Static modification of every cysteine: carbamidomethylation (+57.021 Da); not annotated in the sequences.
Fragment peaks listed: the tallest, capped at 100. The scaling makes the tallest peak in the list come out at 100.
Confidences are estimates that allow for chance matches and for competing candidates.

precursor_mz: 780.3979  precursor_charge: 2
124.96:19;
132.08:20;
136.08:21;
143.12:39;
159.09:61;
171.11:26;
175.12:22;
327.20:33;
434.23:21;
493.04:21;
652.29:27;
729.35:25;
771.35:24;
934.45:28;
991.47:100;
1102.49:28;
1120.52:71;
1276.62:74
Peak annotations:
- 434.23: y4
- 934.45: y9
- 991.47: y10 +G
- 1120.52: y11 +E
- 1276.62: y13 +GV
- 171.11: b2 +GI
- 1102.49: y11-H2O
- 143.12: a2
Best candidate: GILGVEGGELNSTAS[Formyl]K, 25% / GILGVEGGELNST[Formyl]ASK, 10% / GILGVEGGELNS[Formyl]TASK, 5%
Measured neutral mass: 1558.781 Da

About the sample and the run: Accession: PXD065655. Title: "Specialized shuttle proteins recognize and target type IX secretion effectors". The specimen is from Flavobacterium johnsoniae. The sample: strain: CJ1827 (streptomycin-resistant derivative of ATCC 17061); material: cell lysate; medium: Casitone Yeast Extract (CYE); extract: anti-GFP co-immunoprecipitation after DSSO cross-linking. Protease used: trypsin. Spectra were acquired on Q Exactive Plus. Processing: isotope clusters collapsed and converted to charge 1; other peaks left as measured.